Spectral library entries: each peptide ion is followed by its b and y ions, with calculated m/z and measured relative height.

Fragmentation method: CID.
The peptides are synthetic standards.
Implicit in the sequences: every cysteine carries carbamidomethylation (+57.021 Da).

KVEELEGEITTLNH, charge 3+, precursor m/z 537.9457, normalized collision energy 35
(585.299 999) <y5> | (514.269 650) <b9^2> | (484.251 602) <y4> | (914.447 476) <b8> | (564.793 460) <b10^2> | (383.204 380) <y3> | (457.727 333) <b8^2> | (698.383 254) <y6> |
(349.695 190) <y6^2> | (728.383 190) <b6> | (615.317 174) <b11^2> | (293.153 143) <y5^2> | (1027.531 143) <b9> | (599.340 111) <b5> | (671.859 111) <b12^2> | (270.120 95) <y2> |
(442.727 95) <y8^2> | (486.256 79) <b4> | (692.833 63) <y12^2> | (357.213 48) <b3> | (507.249 48) <y9^2> | (742.367 48) <y13^2> | (785.404 48) <b7> | (242.629 32) <y4^2> |
(393.206 32) <b7^2> | (414.217 32) <y7^2> | (628.312 32) <y11^2> | (243.632 16) <b4^2> | (300.174 16) <b5^2> | (364.695 16) <b6^2> | (563.791 16) <y10^2> | (827.426 16) <y7> |
(884.447 16) <y8>

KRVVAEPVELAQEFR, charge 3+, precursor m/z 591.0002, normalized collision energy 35
(650.326 999) <y5> | (440.274 899) <b8^2> | (579.289 869) <y4> | (561.338 739) <b10^2> | (892.452 709) <y7> | (504.795 679) <b9^2> | (725.407 629) <b13^2> | (683.420 619) <b6> |
(763.410 599) <y6> | (544.790 410) <y9^2> | (322.187 290) <y2> | (451.230 290) <y3> | (390.740 270) <b7^2> | (596.856 230) <b11^2> | (879.541 220) <b8> | (660.885 210) <b12^2> |
(821.949 210) <y14^2> | (325.666 150) <y5^2> | (382.208 140) <y6^2> | (554.377 140) <b5> | (798.941 140) <b14^2> | (1008.584 120) <b9> | (446.730 100) <y7^2> | (483.340 100) <b4> |
(496.264 100) <y8^2> | (342.214 60) <b6^2> | (991.521 60) <y8> | (290.148 50) <y4^2> | (1088.573 50) <y9> | (743.899 40) <y13^2> | (175.119 30) <y1> | (780.473 30) <b7> |
(384.272 20) <b3> | (609.312 20) <y10^2> | (644.830 20) <y11^2> | (694.364 20) <y12^2> | (1121.668 20) <b10> | (1192.705 20) <b11> | (242.174 10) <b4^2> | (285.203 10) <b2>

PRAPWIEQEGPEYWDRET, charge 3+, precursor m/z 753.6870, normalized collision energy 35
(706.315 999) <y5> | (548.241 689) <y8^2> | (695.841 669) <b12^2> | (869.379 639) <y6> | (870.412 629) <b14^2> | (721.414 609) <b6> | (554.283 589) <b9^2> | (582.793 569) <b10^2> |
(1095.474 539) <y8> | (1152.496 529) <y9> | (850.457 519) <b7> | (1070.498 500) <b17^2> | (777.373 480) <b13^2> | (1107.558 420) <b9> | (520.236 390) <y4> | (927.926 340) <b15^2> |
(1164.580 340) <b10> | (576.751 330) <y9^2> | (978.516 320) <b8> | (608.330 280) <b5> | (489.761 270) <b8^2> | (705.302 200) <y11^2> | (1005.977 170) <b16^2> | (405.209 150) <y3> |
(1281.538 150) <y10> | (641.273 140) <y10^2> | (425.732 130) <b7^2> | (1003.450 130) <y16^2> | (769.823 110) <y12^2> | (998.421 110) <y7> | (631.320 90) <b11^2> | (361.211 70) <b6^2> |
(967.931 70) <y15^2> | (254.161 60) <b2> | (826.365 60) <y13^2> | (325.198 50) <b3> | (919.405 50) <y14^2> | (1409.597 50) <y11> | (1538.639 30) <y12> | (304.669 20) <b5^2> |
(422.251 20) <b4> | (435.193 20) <y6^2> | (1081.500 20) <y17^2> | (1390.675 20) <b12> | (353.661 10) <y5^2>

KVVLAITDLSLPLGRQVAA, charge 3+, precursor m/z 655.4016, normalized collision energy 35
(625.890 999) <b12^2> | (902.556 539) <b17^2> | (811.478 250) <y8> | (853.022 140) <b16^2> | (406.243 120) <y8^2> | (577.363 80) <b11^2> | (1153.719 70) <b11> | (601.342 60) <y6> |
(938.075 60) <b18^2> | (682.432 40) <b13^2> | (511.360 30) <b5> | (520.821 30) <b10^2> | (788.993 30) <b15^2> | (1040.635 30) <b10> | (624.444 20) <b6> | (462.785 10) <y9^2> |
(620.356 10) <y12^2> | (714.426 10) <y7>

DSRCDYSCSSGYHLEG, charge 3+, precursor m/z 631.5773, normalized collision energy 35
(522.679 999) <b8^2> | (675.310 902) <y6> | (849.374 902) <y8> | (762.342 853) <y7> | (609.711 804) <b10^2> | (566.195 780) <b9^2> | (797.288 585) <b6> | (442.664 536) <b7^2> |
(618.288 488) <y5> | (845.833 463) <y14^2> | (505.206 414) <y9^2> | (884.320 414) <b7> | (548.722 390) <y10^2> | (844.825 390) <b14^2> | (687.767 293) <y12^2> | (788.283 293) <b13^2> |
(719.754 268) <b12^2> | (455.225 244) <y4> | (519.198 244) <b4> | (909.346 219) <b15^2> | (1009.404 219) <y9> | (425.190 195) <y8^2> | (399.148 171) <b6^2> | (381.674 122) <y7^2> |
(1044.351 122) <b8> | (1096.436 97) <y10> | (338.158 73) <y6^2> | (317.616 49) <b5^2> | (318.166 49) <y3> | (359.167 49) <b3> | (638.222 49) <b11^2> | (889.349 49) <y15^2> |
(1131.383 49) <b9> | (309.648 24) <y5^2>

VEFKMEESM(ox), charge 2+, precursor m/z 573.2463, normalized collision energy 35
(917.374 999) <y7> | (229.118 330) <b2> | (893.407 310) <b7> | (764.365 240) <b6> | (980.439 200) <b8> | (253.085 190) <y2> | (642.211 130) <y5> | (770.306 120) <y6> |
(376.187 80) <b3> | (382.128 80) <y3> | (635.322 80) <b5> | (504.282 60) <b4> | (511.170 50) <y4> | (1046.417 50) <y8> | (523.712 40) <y8^2> | (166.053 30) <y1> |
(459.191 30) <y7^2> | (490.723 30) <b8^2>